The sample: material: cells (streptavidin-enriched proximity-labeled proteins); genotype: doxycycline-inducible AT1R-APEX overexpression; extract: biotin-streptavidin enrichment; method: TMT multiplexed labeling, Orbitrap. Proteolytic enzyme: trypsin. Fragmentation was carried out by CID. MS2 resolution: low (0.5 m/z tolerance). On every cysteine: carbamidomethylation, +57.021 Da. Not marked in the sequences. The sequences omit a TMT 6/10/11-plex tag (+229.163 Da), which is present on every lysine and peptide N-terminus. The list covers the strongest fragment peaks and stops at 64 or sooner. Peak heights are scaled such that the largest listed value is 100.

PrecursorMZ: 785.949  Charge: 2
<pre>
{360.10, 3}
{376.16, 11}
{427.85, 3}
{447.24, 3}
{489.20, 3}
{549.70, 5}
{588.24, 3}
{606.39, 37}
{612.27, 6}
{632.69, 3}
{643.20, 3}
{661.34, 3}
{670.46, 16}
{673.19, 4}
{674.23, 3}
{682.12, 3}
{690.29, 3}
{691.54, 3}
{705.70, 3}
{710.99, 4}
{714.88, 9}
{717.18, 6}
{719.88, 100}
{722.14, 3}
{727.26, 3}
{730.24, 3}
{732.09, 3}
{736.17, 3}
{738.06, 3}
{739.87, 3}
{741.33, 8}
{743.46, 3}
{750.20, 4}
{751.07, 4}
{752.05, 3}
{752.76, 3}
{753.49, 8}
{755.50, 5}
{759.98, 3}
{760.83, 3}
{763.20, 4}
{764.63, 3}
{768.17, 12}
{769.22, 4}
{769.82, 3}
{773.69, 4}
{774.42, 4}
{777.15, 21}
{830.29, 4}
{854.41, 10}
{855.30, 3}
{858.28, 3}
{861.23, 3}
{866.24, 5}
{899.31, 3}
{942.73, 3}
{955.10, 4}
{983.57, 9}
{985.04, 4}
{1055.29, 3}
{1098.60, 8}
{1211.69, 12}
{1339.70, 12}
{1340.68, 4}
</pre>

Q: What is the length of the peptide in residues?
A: Its length is 12 residues.

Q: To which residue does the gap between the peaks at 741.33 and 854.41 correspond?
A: Subtraction gives 113.08, which matches the residue mass of leucine or isoleucine (L/I) (113.08).

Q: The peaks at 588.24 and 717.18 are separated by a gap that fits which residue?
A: Gap: 128.94 | Match: glutamate (E) | Residue mass: 129.04

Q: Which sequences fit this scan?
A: GVLLEIEDLQVN
Match confidence: 99%
Other contenders: none found

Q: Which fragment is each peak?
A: 360.10 is y3+; 588.24 is y5+; 717.18 is y6+; 830.29 is y7+; 612.27 is b4+; 741.33 is b5+; 854.41 is b6+; 983.57 is b7+; 1098.60 is b8+; 1211.69 is b9+; 1339.70 is b10+; 777.15 is parent-H2O++; 855.30 is b6+ M+1; 1340.68 is b10+ M+1

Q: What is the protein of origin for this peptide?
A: Ras GTPase-activating-like protein IQGAP1 (IQGAP1, P46940), residues 1572 to 1583.

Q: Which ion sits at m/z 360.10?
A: The peak at m/z 360.10 is y3+: the last 3 residues (QVN), charge 1+.